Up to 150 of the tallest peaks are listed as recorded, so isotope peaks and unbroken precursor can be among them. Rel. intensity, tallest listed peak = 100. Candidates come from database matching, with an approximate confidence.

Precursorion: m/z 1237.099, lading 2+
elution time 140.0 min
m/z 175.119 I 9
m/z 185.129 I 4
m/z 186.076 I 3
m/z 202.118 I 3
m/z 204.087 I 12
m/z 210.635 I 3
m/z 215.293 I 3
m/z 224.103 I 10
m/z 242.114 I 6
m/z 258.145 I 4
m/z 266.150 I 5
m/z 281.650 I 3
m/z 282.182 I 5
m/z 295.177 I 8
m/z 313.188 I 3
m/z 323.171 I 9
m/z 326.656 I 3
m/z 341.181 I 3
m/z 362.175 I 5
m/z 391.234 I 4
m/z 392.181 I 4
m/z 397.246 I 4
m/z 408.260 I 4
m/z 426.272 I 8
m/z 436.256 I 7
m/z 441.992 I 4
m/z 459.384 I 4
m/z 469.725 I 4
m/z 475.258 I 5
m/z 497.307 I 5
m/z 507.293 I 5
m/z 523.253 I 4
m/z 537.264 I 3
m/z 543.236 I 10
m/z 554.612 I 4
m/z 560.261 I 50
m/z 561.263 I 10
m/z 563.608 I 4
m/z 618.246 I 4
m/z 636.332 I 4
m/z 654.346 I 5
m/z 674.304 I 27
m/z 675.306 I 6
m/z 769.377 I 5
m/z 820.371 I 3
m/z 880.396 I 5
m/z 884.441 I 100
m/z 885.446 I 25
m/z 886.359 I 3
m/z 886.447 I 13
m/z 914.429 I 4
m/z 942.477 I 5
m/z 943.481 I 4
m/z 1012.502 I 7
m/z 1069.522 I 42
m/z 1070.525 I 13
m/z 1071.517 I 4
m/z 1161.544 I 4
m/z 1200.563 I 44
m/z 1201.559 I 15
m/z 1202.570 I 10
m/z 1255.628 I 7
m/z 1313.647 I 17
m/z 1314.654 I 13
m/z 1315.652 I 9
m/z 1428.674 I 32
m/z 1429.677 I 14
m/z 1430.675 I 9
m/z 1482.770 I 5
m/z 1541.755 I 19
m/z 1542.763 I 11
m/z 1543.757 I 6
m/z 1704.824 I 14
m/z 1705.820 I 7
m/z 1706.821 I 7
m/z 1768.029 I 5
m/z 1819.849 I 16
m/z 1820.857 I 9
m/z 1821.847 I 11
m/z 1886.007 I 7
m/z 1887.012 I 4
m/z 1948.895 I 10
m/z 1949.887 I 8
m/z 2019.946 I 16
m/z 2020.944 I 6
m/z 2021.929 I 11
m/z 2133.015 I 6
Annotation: y1 = 175.119; y4 = 560.261; y5 = 674.304; y7 = 884.441; y8 = 1012.502; y9 = 1069.522; y10 = 1200.563; y11 = 1313.647; y12 = 1428.674; y13 = 1541.755; y14 = 1704.824; y15 = 1819.849; y16 = 1948.895; y17 = 2019.946; y18 = 2133.015; b3 = 242.114; b4 = 341.181; b7 = 654.346; b8 = 769.377; y4-17 = 543.236; b3-18 = 224.103; b4-18 = 323.171; b5-18 = 436.256; b6-18 = 507.293; b7-18 = 636.332; b9-18 = 914.429; b12-18 = 1255.628; a4 = 313.188; int(LA) = 185.129; int(DYL) = 392.181; int(PSVL) = 397.246; y4 M+1 = 561.263; y5 M+1 = 675.306; y7 M+1 = 885.446; y7 M+2 = 886.447; y9 M+1 = 1070.525; y10 M+1 = 1201.559; y10 M+2 = 1202.570; y11 M+1 = 1314.654; y11 M+2 = 1315.652; y12 M+1 = 1429.677; y12 M+2 = 1430.675; y13 M+1 = 1542.763; y13 M+2 = 1543.757; y14 M+1 = 1705.820; y14 M+2 = 1706.821; y15 M+1 = 1820.857; y15 M+2 = 1821.847; y16 M+1 = 1949.887; y17 M+1 = 2020.944
Likeliest peptide: GPSVLAEDYLDIMGQPINPQC(+57.02)R 0.99
Modified residues: carbamidomethylation on C21 | Molecular formula: C106H169N29O35S2 | Share of listed intensity explained: 80% | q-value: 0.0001

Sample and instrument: Biological source: Sparus aurata. The sample: material: skin mucus; treatment: hypoxia. Proteins were digested with trypsin. The experiment used Q Exactive as its mass spectrometer.